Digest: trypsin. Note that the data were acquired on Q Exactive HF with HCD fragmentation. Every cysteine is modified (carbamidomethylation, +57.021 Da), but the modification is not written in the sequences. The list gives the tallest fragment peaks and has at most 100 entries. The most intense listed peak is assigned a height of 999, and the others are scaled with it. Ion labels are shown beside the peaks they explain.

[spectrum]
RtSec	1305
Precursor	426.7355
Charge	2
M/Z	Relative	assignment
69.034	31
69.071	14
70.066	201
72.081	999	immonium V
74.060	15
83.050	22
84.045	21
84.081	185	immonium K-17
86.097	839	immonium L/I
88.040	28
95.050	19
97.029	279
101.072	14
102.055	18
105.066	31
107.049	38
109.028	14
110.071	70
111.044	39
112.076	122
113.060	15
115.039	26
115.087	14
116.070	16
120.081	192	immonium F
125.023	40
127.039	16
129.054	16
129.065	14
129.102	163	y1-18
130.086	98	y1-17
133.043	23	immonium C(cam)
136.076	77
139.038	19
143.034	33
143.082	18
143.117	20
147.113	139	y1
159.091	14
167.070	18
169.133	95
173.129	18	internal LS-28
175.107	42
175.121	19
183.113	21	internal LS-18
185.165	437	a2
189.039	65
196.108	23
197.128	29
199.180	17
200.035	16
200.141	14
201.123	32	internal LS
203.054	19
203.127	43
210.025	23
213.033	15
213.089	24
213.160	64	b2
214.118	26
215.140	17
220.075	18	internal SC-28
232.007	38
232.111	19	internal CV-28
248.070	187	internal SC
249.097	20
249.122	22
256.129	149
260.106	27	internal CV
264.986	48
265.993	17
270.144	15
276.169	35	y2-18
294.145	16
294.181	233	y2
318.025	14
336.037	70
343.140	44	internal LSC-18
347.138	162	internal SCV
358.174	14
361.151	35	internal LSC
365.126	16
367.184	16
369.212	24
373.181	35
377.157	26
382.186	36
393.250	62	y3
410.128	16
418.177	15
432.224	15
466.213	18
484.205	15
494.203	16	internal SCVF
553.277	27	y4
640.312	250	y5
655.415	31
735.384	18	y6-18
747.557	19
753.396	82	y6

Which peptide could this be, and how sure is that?
VLSCVFK
Match confidence: 99%

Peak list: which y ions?
y1, y2, y3, y4, y5 and y6.

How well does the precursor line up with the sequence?
The m/z should be 426.7360 in theory, so the error is -1.2 ppm.